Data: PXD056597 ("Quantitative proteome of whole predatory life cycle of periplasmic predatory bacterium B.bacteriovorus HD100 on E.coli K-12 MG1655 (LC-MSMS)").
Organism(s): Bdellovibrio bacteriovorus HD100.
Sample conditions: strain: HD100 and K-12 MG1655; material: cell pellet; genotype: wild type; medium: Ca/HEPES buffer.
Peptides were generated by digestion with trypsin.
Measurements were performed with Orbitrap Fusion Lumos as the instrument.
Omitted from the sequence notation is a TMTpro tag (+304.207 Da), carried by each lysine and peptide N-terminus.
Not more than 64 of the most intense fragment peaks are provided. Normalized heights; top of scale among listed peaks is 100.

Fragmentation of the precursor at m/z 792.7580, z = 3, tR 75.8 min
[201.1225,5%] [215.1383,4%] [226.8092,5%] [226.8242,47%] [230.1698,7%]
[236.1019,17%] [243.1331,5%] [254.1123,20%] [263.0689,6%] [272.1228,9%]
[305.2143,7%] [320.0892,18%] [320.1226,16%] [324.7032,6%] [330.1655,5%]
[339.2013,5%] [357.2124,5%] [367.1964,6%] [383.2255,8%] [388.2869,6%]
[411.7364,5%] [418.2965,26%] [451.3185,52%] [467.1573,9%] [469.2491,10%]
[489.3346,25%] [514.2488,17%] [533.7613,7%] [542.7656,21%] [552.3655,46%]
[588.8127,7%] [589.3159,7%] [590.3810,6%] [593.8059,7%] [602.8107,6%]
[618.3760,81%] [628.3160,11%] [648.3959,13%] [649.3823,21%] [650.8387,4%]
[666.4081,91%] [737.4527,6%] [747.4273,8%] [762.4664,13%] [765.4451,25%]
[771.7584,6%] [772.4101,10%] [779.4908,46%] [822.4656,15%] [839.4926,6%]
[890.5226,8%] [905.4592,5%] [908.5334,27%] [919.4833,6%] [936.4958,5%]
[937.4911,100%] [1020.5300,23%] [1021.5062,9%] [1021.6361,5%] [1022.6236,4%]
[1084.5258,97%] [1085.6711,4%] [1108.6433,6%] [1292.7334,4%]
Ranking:
1. LAEFGDM[+15.9949]PSSLEINTK [confident]
Mods: oxidation on M7
Molecular formula: C92[13C]14H172N20[15N]4O34S
Monoisotopic mass: 2375.2540 Da
Backbone bonds with an ion: 13 of 15
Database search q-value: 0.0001
Source protein: Pyruvate dehydrogenase E1 component (ace, Q6MQR6)
Location: 430-445
Taxon: Bdellovibrio bacteriovorus
Neutral mass: 2375.252 Da
Ions assigned:
ion	m/z
b6	937.49
b7	1084.53
y3	666.41
b3	618.38
y1	451.32
y4	779.49
y2	552.37
y5	908.53
b1	418.30
b4	765.45
b2	489.33
b7-CH4SO	1020.53
y3-NH3	649.38
internal PSS-H2O	254.11
internal GDM[+15.9949]	320.09
internal PSSLE	514.25
internal FGD	320.12
b5	822.47
y4-NH3	762.47
y3-H2O	648.40
internal PSS	272.12
internal FGDM[+15.9949]	467.16
y5-H2O	890.52
b4-H2O	747.43
whole tag	305.21
y3-H2O^2	324.70
internal DM[+15.9949]	263.07
a3	590.38
a4	737.45
b6-H2O	919.48
y7	1108.64
internal LE	243.13
internal SL	201.12
internal SLE	330.17
y9	1292.73
internal LE-CO	215.14